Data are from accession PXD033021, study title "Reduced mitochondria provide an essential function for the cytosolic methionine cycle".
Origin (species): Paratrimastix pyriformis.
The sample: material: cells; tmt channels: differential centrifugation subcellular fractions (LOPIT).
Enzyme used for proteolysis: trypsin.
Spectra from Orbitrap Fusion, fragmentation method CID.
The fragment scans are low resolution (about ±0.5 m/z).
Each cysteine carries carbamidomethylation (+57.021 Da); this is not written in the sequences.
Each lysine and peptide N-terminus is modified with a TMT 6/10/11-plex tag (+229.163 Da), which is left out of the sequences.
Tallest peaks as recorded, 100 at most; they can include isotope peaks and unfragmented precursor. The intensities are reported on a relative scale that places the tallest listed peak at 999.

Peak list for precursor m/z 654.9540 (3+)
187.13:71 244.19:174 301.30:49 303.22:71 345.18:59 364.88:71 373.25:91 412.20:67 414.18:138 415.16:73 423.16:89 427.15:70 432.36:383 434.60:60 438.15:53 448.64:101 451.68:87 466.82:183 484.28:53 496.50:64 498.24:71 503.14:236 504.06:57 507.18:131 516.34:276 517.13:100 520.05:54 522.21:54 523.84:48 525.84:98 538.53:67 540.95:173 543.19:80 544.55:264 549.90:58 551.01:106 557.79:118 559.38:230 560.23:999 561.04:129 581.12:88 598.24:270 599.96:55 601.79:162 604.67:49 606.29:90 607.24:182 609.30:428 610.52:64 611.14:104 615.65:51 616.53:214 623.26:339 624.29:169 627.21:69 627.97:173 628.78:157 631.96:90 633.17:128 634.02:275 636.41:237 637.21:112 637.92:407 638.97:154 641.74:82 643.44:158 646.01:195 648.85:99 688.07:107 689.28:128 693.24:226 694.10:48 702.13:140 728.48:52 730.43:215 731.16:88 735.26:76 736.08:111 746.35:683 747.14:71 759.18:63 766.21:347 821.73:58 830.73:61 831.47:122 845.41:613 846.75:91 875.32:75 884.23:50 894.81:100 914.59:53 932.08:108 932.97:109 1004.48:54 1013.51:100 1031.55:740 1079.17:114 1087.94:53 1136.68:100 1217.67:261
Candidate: AGGEDGEGEGEGEGAEQR, almost certain
Molecular formula: C73[13C]4H120N23[15N]O36; Calculated mass: 1961.8402 Da; Error: +0.0 ppm; Protein: DNA-directed RNA polymerase subunit (PAPYR_4329, A0ABQ8UK52); Organism: Paratrimastix pyriformis
Fragment ions: 301.30 b(1) | 303.22 y(2) | 345.18 y(6)^2 | 432.36 y(3) | 466.82 y(9)^2 | 503.14 y(4) | 504.06 y(4) 13C | 516.34 b(9)^2 or a(4) | 560.23 y(5) | 561.04 y(5) 13C | 609.30 b(11)^2 | 637.92 b(12)^2 | 689.28 y(6) | 728.48 y(7)-H2O | 731.16 b(14)^2 | 746.35 y(7) | 766.21 b(15)^2 | 845.41 b(7) | 875.32 y(8) | 894.81 b(17)^2 | 1013.51 b(9)-H2O | 1031.55 b(9) | 1217.67 b(11)